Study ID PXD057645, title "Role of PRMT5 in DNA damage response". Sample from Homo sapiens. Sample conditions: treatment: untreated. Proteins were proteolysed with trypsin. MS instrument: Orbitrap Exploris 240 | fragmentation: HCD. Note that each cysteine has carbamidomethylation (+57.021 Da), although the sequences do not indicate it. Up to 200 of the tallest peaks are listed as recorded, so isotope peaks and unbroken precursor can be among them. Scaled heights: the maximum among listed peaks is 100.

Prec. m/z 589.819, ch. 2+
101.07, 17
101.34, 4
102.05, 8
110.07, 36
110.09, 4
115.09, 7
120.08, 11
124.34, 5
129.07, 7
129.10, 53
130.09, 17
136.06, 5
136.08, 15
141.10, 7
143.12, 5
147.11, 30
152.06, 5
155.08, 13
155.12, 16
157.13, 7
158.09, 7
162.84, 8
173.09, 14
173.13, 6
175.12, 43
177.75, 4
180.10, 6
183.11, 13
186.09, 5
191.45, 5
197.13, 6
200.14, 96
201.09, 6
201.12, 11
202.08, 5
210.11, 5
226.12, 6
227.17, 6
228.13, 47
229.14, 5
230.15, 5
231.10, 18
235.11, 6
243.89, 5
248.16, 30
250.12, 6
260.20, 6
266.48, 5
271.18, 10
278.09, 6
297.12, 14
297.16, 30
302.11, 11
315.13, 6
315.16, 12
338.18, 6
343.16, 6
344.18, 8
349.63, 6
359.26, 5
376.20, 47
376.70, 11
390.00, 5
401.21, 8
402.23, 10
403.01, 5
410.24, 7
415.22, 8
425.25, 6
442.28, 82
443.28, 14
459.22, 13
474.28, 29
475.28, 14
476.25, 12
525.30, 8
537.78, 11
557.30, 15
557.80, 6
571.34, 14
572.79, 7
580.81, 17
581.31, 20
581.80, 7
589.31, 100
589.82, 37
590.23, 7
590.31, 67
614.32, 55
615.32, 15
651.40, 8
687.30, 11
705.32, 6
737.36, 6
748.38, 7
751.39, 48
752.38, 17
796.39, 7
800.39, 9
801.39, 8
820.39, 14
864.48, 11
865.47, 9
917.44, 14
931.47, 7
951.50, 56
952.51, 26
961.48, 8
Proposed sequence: NISLHGDGPLR (prob. 0.99)
Calculated mass: 1177.6204 Da | Cleavages seen: 7 of 10 | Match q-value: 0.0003 | Source protein: Proline-, glutamic acid- and leucine-rich protein 1 (PELP1, Q8IZL8) | Taxon: Homo sapiens
Fragment assignments: imm. H (110.07), internal GP (155.08), y(1)-17 (158.09), internal IS-28 (173.13), y(1) (175.12), internal IS-18 (183.11), a(2) (200.14), internal IS (201.12), b(2) (228.13), b(2)+i (229.14), y(2)-17 (271.18), b(3)-18 (297.16), b(3) (315.16), internal SLH (338.18), y(7)^2 (376.20), y(7)^2+i (376.70), b(4)-18 (410.24), y(4)-17 (425.25), y(4) (442.28), y(4)+i (443.28), y(9)^2 (476.25), y(5) (557.30), p-18^2 (580.81), p-17^2 (581.31), p^2 (589.82), y(6) (614.32), y(6)+i (615.32), b(7) (737.36), y(7) (751.39), y(7)+i (752.38), y(8) (864.48), y(9) (951.50), y(9)+i (952.51)